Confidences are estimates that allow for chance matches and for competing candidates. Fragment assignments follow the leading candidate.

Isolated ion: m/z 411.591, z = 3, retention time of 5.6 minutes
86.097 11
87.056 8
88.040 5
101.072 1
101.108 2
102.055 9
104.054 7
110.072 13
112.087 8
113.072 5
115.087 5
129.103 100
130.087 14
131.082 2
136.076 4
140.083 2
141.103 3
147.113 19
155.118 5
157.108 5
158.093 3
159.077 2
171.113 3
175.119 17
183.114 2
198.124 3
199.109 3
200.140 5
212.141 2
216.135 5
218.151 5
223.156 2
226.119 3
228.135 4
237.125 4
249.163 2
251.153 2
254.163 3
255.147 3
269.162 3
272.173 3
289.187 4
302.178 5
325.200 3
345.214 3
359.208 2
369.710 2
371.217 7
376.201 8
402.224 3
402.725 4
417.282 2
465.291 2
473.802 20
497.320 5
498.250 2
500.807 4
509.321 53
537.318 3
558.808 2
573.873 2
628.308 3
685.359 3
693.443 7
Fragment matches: 175.119 y1 +R | 272.173 y2 +P | 497.320 y4 +PK | 249.163 y4(2+) | 693.443 y6 +PV | 473.802 y8(2+) +PR | 509.321 y9(2+) +A | 216.135 b2 +SK | 157.108 y1-H2O | 158.093 y1-NH3 | 254.163 y2-H2O | 255.147 y2-NH3 | 465.291 y8-NH3(2+) | 500.807 y9-NH3(2+) | 198.124 b2-H2O | 199.109 b2-NH3 | 269.162 b3-H2O | 325.200 int APR | 101.108 immonium K | 112.087 immonium R-NH3
Suggested sequence: SKAPRPVPKPR 0.99
Molecular formula: C55H97N19O13; Intensity explained: 34%

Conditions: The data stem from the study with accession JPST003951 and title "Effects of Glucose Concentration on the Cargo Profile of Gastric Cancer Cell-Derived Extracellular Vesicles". The material is from Mus musculus. Experimental condition: strain: GAN-KP gastric cancer cells; material: extracellular vesicles from conditioned medium. For digestion, trypsin was used. MS instrument: Q Exactive.